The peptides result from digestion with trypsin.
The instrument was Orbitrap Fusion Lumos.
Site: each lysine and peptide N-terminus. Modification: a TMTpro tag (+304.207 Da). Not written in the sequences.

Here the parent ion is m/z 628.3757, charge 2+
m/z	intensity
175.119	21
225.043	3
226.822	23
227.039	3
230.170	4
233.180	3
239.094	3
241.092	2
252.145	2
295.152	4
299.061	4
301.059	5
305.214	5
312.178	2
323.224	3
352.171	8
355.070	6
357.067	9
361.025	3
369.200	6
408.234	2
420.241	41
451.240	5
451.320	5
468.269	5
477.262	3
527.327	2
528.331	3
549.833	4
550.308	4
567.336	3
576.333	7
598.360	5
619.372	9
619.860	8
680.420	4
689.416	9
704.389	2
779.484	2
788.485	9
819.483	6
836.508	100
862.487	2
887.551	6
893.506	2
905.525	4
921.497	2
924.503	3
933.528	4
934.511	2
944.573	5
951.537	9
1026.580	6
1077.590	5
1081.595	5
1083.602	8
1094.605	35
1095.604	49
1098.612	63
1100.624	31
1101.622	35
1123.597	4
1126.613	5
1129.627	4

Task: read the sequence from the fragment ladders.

The precursor sits at m/z 628.3757 with charge 2+, so the neutral mass is 1254.737 Da.

From the C-terminus, the y series, with water plus one proton (19.018) as its origin:
y1 175.119: +156.101 = R
y2 312.178: +137.059 = H
y3 369.200: +57.022 = G
y4 468.269: +99.069 = V
y5 567.336: +99.067 = V
y6 680.420: +113.084 = L/I
y7 779.484: +99.064 = V
y8 836.508: +57.024 = G
Subtracting the last y ion from MH+: 419.24 = possibly D, after taking off the terminal +304.21

b fragments, read from the N-terminus, starting with one proton (1.007):
b1 420.241: +419.234 = possibly D, after taking off the terminal +304.21
b2 477.262: +57.021 = G
b3 576.333: +99.071 = V
b4 689.416: +113.083 = L/I
b5 788.485: +99.069 = V
b6 887.551: +99.066 = V
b7 944.573: +57.022 = G
Gap between the last b ion and the whole peptide (MH+, less water): 293.16 = a gap consistent with H + R

Partial sequence: (419.234 Da)GVLVVGHR. Read L as L or I.

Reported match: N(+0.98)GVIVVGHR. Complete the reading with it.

Gap 419.234 -> (+304.21)-N(+0.98) (419.234)
Total: 1254.737 Da calculated, 1254.737 Da from the precursor.

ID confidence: 99%
Assigned peaks:
| m/z | ion |
|---|---|
| 175.119 | y1 |
| 295.152 | y2-17 |
| 305.214 | intact tag |
| 312.178 | y2 |
| 352.171 | y3-17 |
| 369.200 | y3 |
| 420.241 | b1 |
| 451.240 | y4-17 |
| 468.269 | y4 |
| 477.262 | b2 |
| 550.308 | y5-17 |
| 567.336 | y5 |
| 576.333 | b3 |
| 619.372 | precursor-18^2 |
| 619.860 | precursor-17^2 |
| 680.420 | y6 |
| 689.416 | b4 |
| 779.484 | y7 |
| 788.485 | b5 |
| 819.483 | y8-17 |
| 836.508 | y8 |
| 887.551 | b6 |
| 944.573 | b7 |